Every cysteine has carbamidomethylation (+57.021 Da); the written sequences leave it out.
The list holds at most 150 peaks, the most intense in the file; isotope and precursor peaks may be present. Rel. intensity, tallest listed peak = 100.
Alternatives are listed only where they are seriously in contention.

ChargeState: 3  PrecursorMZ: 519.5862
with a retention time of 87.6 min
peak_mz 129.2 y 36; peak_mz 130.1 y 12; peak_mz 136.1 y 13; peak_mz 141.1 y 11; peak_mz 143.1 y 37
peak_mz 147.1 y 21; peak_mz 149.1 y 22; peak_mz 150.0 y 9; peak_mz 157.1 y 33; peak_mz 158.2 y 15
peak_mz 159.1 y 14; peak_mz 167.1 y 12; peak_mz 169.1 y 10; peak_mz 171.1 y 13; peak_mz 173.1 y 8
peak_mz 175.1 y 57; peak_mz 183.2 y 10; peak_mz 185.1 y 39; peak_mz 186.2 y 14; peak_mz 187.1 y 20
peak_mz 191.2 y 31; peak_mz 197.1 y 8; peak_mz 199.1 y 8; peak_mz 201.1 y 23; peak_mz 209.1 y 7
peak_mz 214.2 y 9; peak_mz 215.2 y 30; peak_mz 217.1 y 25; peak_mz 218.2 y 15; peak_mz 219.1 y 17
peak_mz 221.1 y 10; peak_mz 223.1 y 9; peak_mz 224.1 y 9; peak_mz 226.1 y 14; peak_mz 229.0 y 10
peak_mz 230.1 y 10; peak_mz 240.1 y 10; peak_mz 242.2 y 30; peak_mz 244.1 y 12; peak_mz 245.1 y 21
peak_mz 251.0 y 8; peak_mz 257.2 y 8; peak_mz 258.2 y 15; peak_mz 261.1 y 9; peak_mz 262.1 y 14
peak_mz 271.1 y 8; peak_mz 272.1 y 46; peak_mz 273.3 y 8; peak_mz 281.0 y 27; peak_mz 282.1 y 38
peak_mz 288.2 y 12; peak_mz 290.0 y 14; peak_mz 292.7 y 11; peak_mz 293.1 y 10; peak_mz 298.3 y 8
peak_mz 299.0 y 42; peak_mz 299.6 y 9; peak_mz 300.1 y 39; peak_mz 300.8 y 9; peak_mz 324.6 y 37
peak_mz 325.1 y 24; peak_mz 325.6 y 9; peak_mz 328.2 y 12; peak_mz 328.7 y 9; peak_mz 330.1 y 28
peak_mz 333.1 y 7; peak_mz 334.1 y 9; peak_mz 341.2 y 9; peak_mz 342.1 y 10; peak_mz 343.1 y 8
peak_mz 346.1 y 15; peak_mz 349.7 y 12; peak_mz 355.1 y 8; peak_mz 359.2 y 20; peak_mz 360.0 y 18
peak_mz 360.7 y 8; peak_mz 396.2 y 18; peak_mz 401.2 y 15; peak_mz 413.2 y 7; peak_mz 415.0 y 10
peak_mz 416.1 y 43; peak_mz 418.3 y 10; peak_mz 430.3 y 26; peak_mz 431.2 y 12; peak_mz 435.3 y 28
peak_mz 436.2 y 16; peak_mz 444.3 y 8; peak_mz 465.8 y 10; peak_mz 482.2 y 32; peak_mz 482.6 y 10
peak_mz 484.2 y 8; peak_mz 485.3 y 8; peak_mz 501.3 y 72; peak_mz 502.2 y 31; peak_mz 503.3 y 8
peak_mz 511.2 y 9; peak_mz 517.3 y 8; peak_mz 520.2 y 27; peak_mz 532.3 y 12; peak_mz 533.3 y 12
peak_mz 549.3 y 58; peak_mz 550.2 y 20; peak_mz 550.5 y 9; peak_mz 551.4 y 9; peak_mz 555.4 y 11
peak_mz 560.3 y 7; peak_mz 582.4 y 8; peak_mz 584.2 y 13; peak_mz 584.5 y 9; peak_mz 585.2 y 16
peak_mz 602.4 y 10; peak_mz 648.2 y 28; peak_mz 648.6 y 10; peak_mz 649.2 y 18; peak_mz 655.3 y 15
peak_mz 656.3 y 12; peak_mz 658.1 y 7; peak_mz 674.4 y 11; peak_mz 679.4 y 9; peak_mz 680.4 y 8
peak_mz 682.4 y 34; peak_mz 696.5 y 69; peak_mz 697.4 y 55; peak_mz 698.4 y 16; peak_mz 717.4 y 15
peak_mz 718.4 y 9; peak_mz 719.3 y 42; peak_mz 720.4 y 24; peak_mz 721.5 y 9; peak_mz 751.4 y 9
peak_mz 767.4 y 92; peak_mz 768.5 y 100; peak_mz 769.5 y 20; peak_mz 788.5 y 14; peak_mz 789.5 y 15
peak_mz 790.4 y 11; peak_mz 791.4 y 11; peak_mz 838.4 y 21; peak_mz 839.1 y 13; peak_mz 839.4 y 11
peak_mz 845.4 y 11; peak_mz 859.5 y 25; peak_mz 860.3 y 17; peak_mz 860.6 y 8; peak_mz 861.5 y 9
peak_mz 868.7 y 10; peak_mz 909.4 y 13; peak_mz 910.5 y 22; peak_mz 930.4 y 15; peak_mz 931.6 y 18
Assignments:
y1-H2O	157.1
y1	175.1
b2-H2O	226.1
b2	244.1
y2	288.2
b6^2+	324.6
b3-H2O	341.2
b3	359.2
b4-NH3	413.2
y3	435.3
b5-NH3	484.2
b5	501.3
b5 iso1	502.2
y4-NH3	532.3
y4	549.3
y4 iso1	550.2
b6	648.2
y5	696.5
b7	719.3
b7 iso1	720.4
y6	767.4
y7	838.4
y8	909.4
Call: DKDAAM(ox)AAAFNFLR (0.99)
PTMs: oxidation on M6
Formula: C68H105N19O21S
Share of listed intensity explained: 26%
Taxon: Prymnesium parvum

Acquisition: Organism(s): Prymnesium parvum. Digestion: trypsin. The spectra come from Orbitrap Fusion, and fragmentation was by HCD. Low-resolution MS/MS; allow 0.5 m/z on fragment masses.